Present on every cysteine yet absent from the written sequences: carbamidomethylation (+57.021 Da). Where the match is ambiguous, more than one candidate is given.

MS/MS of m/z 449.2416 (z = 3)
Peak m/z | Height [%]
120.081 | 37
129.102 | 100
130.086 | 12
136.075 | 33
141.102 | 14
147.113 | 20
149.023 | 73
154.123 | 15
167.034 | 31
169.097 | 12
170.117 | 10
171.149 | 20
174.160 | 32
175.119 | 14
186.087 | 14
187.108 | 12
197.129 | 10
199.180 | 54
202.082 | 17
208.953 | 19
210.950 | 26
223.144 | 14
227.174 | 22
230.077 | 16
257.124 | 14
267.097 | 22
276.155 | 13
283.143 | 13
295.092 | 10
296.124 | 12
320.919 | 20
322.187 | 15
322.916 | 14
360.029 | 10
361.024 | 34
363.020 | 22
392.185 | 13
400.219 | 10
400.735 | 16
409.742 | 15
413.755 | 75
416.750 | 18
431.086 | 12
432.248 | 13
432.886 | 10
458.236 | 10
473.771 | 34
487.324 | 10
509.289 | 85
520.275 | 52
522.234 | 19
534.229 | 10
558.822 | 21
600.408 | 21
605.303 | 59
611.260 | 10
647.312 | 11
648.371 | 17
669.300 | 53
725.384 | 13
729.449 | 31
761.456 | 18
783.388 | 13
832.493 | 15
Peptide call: NDVANALKPFEK
Confidence in the match: 99%
Molecular formula: C60H96N16O19; Theoretical neutral mass: 1344.7038 Da; Backbone bonds with an ion: 9 of 11; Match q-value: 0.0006; Species: Candida albicans; Neutral mass: 1344.703 Da; Stretches of unproven order: N1-D2, P9-F10
Matched peaks:
imm. F	120.081
y1-H2O	129.102
y1-NH3	130.086
y1	147.113
a2	202.082
b2	230.077
ANA internal	257.124
y2	276.155
y7^2	416.750
y8^2	473.771
y9^2	509.289
y4	520.275
y10^2	558.822
y5	648.371
y6	761.456
y7	832.493

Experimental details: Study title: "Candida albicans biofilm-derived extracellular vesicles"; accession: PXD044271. The material is from Candida albicans. Recorded for this sample: strain: SC5314; material: biofilm-derived extracellular vesicles; medium: RPMI 1640 with HEPES; time: 48 h biofilm growth. Protein cleavage by trypsin. Spectra were acquired on Q Exactive HF.